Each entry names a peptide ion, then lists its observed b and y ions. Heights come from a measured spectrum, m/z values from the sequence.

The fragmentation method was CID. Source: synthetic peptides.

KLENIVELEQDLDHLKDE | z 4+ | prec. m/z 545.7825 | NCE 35
186.118[1] = b3^2
196.095[1] = y3^2
214.447[1] = y5^3
242.186[1] = b2
243.140[1] = b4^2
252.637[1] = y4^2
252.789[1] = y6^3
263.087[1] = y2
290.484[1] = y7^3
299.682[3] = b5^2
321.166[1] = y5^2
349.216[23] = b6^2
371.229[2] = b3
371.512[2] = y9^3
378.680[1] = y6^2
391.182[1] = y3
413.737[6] = b7^2
414.526[3] = y10^3
435.222[2] = y7^2
452.221[17] = y11^3
470.279[6] = b8^2
485.272[5] = b4
492.735[3] = y8^2
495.235[8] = y12^3
504.266[1] = y4
528.258[25] = y13^3
534.800[4] = b9^2
556.765[8] = y9^2
559.621[1] = b14^3
565.953[1] = y14^3
598.356[60] = b5
603.967[1] = y15^3
621.286[25] = y10^2
640.014[1] = b16^3
641.325[1] = y5
656.343[1] = b11^2
677.828[50] = y11^2
678.357[50] = b17^3
684.676[1] = y17^3
697.424[12] = b6
712.885[1] = b12^2
742.349[100] = y12^2
756.352[1] = y6
770.399[1] = b13^2
791.883[14] = y13^2
826.467[11] = b7
838.928[1] = b14^2
848.425[1] = y14^2
869.436[1] = y7
895.470[1] = b15^2
905.447[1] = y15^2
939.551[1] = b8
959.518[1] = b16^2
984.463[1] = y8
1068.594[1] = b9
1112.522[1] = y9
1241.564[1] = y10
1582.760[1] = y13

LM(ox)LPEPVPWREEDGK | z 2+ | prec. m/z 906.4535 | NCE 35
261.127[6] = b2
319.161[8] = y3
374.211[14] = b3
448.204[6] = y4
460.217[1] = y7^2
471.264[3] = b4
508.743[8] = y8^2
558.278[1] = y9^2
577.246[3] = y5
600.306[15] = b5
606.804[18] = y10^2
618.334[4] = b10^2
671.325[3] = y11^2
697.359[2] = b6
719.852[81] = y12^2
733.348[11] = y6
747.376[5] = b12^2
776.394[61] = y13^2
796.427[41] = b7
804.890[9] = b13^2
833.401[21] = b14^2
849.911[13] = y14^2
893.480[4] = b8
919.427[2] = y7
1016.480[100] = y8
1079.559[6] = b9
1115.548[3] = y9
1212.601[71] = y10
1235.661[17] = b10
1341.643[5] = y11
1364.703[10] = b11
1438.696[67] = y12
1493.746[18] = b12
1551.780[11] = y13
1608.773[46] = b13
1665.794[5] = b14

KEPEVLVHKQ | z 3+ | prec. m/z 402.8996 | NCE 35
138.089[1] = y2^2
147.076[8] = y1
178.102[1] = b3^2
206.619[7] = y3^2
256.153[16] = y4^2
258.145[5] = b2
275.171[12] = y2
292.158[1] = b5^2
312.695[16] = y5^2
348.700[8] = b6^2
355.198[1] = b3
362.229[30] = y6^2
398.234[1] = b7^2
412.230[37] = y3
426.751[1] = y7^2
466.764[18] = b8^2
475.277[100] = y8^2
484.240[21] = b4
511.299[44] = y4
530.811[50] = b9^2
539.798[30] = y9^2
583.309[36] = b5
624.383[12] = y5
696.393[19] = b6
723.451[3] = y6
795.461[2] = b7
852.494[1] = y7
932.520[2] = b8

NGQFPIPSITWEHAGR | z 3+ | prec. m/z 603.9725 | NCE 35
172.072[1] = b2
175.119[1] = y1
220.622[1] = y4^2
232.140[1] = y2
285.143[1] = y5^2
300.130[8] = b3
303.178[1] = y3
378.183[1] = y6^2
440.236[1] = y4
447.199[13] = b4
485.249[1] = y8^2
528.765[1] = y9^2
544.251[1] = b5
569.279[3] = y5
577.291[12] = y10^2
633.833[1] = y11^2
657.336[1] = b6
682.359[100] = y12^2
754.370[1] = b13^2
754.388[1] = b7
755.894[70] = y13^2
789.889[1] = b14^2
841.420[1] = b8
848.434[1] = y15^2
856.406[1] = y7
954.504[1] = b9
969.490[1] = y8
1055.552[1] = b10
1056.522[1] = y9
1153.575[1] = y10
1241.631[1] = b11
1266.659[1] = y11
1370.674[1] = b12

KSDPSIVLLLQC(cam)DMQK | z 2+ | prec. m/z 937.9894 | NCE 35
275.171[1] = y2
331.161[23] = b3
406.212[10] = y3
420.745[1] = b8^2
428.214[1] = b4
477.287[1] = b9^2
515.246[2] = b5
518.252[1] = y8^2
521.239[5] = y4
624.328[1] = y10^2
628.330[14] = b6
677.874[1] = b12^2
680.870[1] = y11^2
681.269[20] = y5
724.386[1] = y12^2
727.398[22] = b7
735.387[1] = b13^2
772.912[6] = y13^2
800.907[1] = b14^2
809.328[33] = y6
830.426[1] = y14^2
840.483[23] = b8
864.937[4] = b15^2
873.942[2] = y15^2
922.412[60] = y7
953.567[23] = b9
1035.496[51] = y8
1066.651[30] = b10
1148.580[62] = y9
1194.709[12] = b11
1247.649[50] = y10
1354.740[3] = b12
1360.733[6] = y11
1447.765[4] = y12
1469.767[14] = b13
1544.818[100] = y13
1600.807[7] = b14
1659.844[5] = y14
1728.866[4] = b15
1746.876[8] = y15

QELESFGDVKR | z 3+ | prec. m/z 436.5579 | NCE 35
152.111[1] = y2^2
175.119[2] = y1
201.645[15] = y3^2
258.108[2] = b2
259.158[2] = y4^2
287.669[11] = y5^2
303.214[3] = y2
361.203[15] = y6^2
371.193[1] = b3
402.282[2] = y3
404.719[100] = y7^2
469.241[41] = y8^2
500.235[1] = b4
517.309[3] = y4
525.783[48] = y9^2
567.277[1] = b10^2
574.331[6] = y5
587.267[1] = b5
590.304[3] = y10^2
721.399[1] = y6
791.357[1] = b7
808.431[1] = y7
906.384[1] = b8
1005.452[1] = b9

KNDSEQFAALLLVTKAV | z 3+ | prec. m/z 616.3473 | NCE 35
189.123[2] = y2
223.106[1] = b4^2
243.145[1] = b2
259.171[1] = y5^2
317.218[1] = y3
351.656[1] = b6^2
358.172[1] = b3
372.255[1] = y7^2
418.266[1] = y4
425.190[1] = b7^2
445.204[2] = b4
460.709[1] = b8^2
464.315[1] = y9^2
496.228[2] = b9^2
517.334[5] = y5
552.770[5] = b10^2
573.368[3] = y11^2
574.247[1] = b5
609.312[1] = b11^2
630.419[1] = y6
637.398[1] = y12^2
665.854[4] = b12^2
701.919[1] = y13^2
702.305[1] = b6
715.388[4] = b13^2
743.503[1] = y7
745.435[1] = y14^2
765.912[10] = b14^2
802.948[1] = y15^2
829.959[42] = b15^2
849.374[1] = b7
856.587[2] = y8
859.970[1] = y16^2
865.478[100] = b16^2
920.411[1] = b8
927.624[1] = y9
991.448[1] = b9
998.661[1] = y10
1104.532[1] = b10
1217.616[1] = b11
1330.700[1] = b12
1429.769[1] = b13
1530.816[1] = b14

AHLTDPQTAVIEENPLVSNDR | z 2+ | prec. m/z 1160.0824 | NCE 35
322.187[1] = b3
404.189[1] = y3
423.235[3] = b4
491.221[14] = y4
538.262[27] = b5
590.289[5] = y5
635.315[1] = b6
638.830[2] = b12^2
643.323[2] = y11^2
703.352[2] = b13^2
703.373[2] = y6
728.376[1] = y13^2
760.373[1] = b14^2
763.373[5] = b7
800.426[24] = y7
864.421[5] = b8
865.441[2] = b16^2
891.455[6] = y16^2
914.469[23] = y8
935.458[15] = b9
958.492[1] = b18^2
999.492[2] = y18^2
1015.513[1] = b19^2
1034.526[21] = b10
1043.512[13] = y9
1056.034[4] = y19^2
1073.027[1] = b20^2
1124.564[6] = y20^2
1147.611[15] = b11
1172.554[26] = y10
1276.653[9] = b12
1285.638[36] = y11
1384.707[21] = y12
1405.696[14] = b13
1455.744[13] = y13
1519.739[17] = b14
1556.792[12] = y14
1616.792[1] = b15
1684.850[1] = y15
1729.875[5] = b16
1781.903[100] = y16
1828.944[16] = b17
1896.930[9] = y17
1915.976[2] = b18
1997.977[13] = y18

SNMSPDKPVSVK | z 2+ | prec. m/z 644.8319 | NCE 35
202.082[11] = b2
246.181[3] = y2
329.218[1] = y6^2
333.123[18] = b3
333.213[18] = y3
386.732[1] = y7^2
420.155[15] = b4
429.195[1] = b8^2
432.282[1] = y4
435.258[12] = y8^2
478.729[22] = b9^2
478.774[22] = y9^2
517.208[1] = b5
522.245[1] = b10^2
529.334[26] = y5
544.294[28] = y10^2
571.779[1] = b11^2
601.316[5] = y11^2
632.234[8] = b6
657.429[30] = y6
760.329[3] = b7
772.456[4] = y7
857.382[1] = b8
869.509[100] = y8
956.451[52] = b9
956.541[52] = y9
1043.483[8] = b10
1087.582[11] = y10
1142.551[15] = b11

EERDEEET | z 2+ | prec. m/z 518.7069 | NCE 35
249.108[6] = y2
259.092[5] = b2
330.135[3] = b5^2
378.151[3] = y3
394.656[2] = b6^2
415.194[6] = b3
459.178[100] = b7^2
507.193[21] = y4
530.221[5] = b4
622.220[3] = y5
659.263[6] = b5
778.321[4] = y6
788.306[23] = b6
907.364[1] = y7
917.348[40] = b7

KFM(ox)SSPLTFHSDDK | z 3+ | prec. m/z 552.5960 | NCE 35
189.087[1] = y3^2
212.107[1] = b3^2
262.140[28] = y2
276.171[2] = b2
299.139[1] = b5^2
301.132[3] = y5^2
347.665[1] = b6^2
374.667[3] = y6^2
377.167[1] = y3
404.207[1] = b7^2
423.206[3] = b3
425.190[5] = y7^2
464.199[8] = y4
510.238[4] = b4
528.265[2] = b9^2
530.259[5] = y9^2
573.775[1] = y10^2
596.795[11] = b10^2
597.270[11] = b5
601.258[10] = y5
617.291[2] = y11^2
640.311[2] = b11^2
690.809[3] = y12^2
694.323[1] = b6
697.824[100] = b12^2
748.326[7] = y6
755.338[19] = b13^2
764.343[26] = y13^2
807.407[4] = b7
849.374[7] = y7
908.455[4] = b8
962.458[1] = y8
1055.523[3] = b9
1059.510[1] = y9
1146.543[1] = y10
1233.575[1] = y11

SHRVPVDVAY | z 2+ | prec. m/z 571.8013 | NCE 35
182.081[2] = y1
225.098[1] = b2
253.118[4] = y2
289.164[1] = b5^2
338.698[1] = b6^2
352.187[1] = y3
381.199[2] = b3
396.212[11] = b7^2
445.746[49] = b8^2
467.214[8] = y4
480.268[7] = b4
481.264[100] = b9^2
528.285[1] = y9^2
577.320[1] = b5
663.335[5] = y6
676.389[4] = b6
762.403[2] = y7
791.416[7] = b7
890.484[9] = b8
918.504[2] = y8
961.521[4] = b9

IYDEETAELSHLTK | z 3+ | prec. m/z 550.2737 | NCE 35
181.126[1] = y3^2
248.160[1] = y2
277.155[5] = b2
293.171[1] = y5^2
349.713[1] = y6^2
361.245[1] = y3
392.182[1] = b3
414.235[1] = y7^2
449.753[1] = y8^2
498.303[2] = y4
500.277[1] = y9^2
521.224[1] = b4
564.798[1] = y10^2
585.336[2] = y5
629.320[5] = y11^2
644.788[1] = b11^2
650.267[1] = b5
686.833[100] = y12^2
698.420[2] = y6
751.854[1] = b13^2
768.365[46] = y13^2
822.352[1] = b7
827.462[1] = y7
898.499[1] = y8
951.394[1] = b8
999.547[1] = y9
1064.478[1] = b9
1128.589[1] = y10
1257.632[1] = y11
1288.569[1] = b11